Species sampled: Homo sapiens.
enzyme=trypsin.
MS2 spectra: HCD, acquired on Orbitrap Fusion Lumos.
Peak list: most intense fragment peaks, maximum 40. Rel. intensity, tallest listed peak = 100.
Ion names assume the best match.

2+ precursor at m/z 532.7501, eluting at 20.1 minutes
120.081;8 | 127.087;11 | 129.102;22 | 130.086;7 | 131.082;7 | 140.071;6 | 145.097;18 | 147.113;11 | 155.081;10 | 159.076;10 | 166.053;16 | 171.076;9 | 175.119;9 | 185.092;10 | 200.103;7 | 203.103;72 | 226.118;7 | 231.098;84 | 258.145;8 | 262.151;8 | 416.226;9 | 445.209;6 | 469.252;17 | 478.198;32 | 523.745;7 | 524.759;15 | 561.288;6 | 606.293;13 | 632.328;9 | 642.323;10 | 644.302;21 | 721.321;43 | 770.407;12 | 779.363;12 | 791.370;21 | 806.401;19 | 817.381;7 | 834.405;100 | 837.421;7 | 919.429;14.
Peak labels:
ion	m/z
y1	166.053
y4	478.198
y5	606.293
y6	721.321
y7	834.405
b2	231.098
y7-CH4SO	770.407
y7-NH3	817.381
a2	203.103
precursor-H2O^2+	523.745
int. PS	185.092
Best match: TEIDKPSQM(+15.99) (prob. 0.95)
Chemical formula: C43H73N11O18S
Theoretical neutral mass: 1063.4856 Da
Precursor mass error: +0.1 ppm
Intensity explained: 55%
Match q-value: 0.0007
From protein: Fibronectin (FN1, P02751)
Species: Homo sapiens
Termini: one end was not made by the enzyme